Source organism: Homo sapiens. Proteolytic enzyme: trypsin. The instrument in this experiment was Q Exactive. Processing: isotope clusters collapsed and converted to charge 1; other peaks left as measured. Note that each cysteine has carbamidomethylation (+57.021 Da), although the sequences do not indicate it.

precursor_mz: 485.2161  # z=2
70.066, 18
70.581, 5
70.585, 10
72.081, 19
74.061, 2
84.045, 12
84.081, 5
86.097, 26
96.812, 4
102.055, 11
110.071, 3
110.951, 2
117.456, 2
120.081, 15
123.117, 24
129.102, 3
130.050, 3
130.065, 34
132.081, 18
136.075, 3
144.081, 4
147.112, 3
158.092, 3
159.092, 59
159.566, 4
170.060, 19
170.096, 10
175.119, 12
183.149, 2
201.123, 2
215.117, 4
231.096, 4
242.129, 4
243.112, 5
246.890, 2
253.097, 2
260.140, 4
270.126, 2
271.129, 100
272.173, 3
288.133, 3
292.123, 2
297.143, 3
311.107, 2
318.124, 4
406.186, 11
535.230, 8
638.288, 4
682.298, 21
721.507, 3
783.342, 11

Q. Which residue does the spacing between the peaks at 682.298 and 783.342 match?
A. The interval measures 101.044 and matches threonine (T), residue mass 101.048.

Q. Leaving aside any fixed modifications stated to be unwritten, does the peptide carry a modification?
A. No.

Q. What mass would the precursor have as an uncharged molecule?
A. 968.418 Da. Working: subtract the proton mass 1.00728 from the m/z, then multiply by 2.

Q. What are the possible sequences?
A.
* WTFEACR: 0.99

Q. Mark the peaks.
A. {"y1": 175.12, "y3": 406.19, "y4": 535.23, "y5": 682.30, "y6": 783.34, "b2": 288.13, "y1-NH3": 158.09, "y2-NH3": 318.12, "b2-H2O": 270.13, "a2": 260.14, "immonium T": 74.06, "immonium E-H2O": 84.05, "immonium E": 102.06, "immonium F": 120.08, "immonium W": 159.09}

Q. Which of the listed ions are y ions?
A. y1, y3, y4, y5 and y6.

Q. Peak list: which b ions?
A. b2.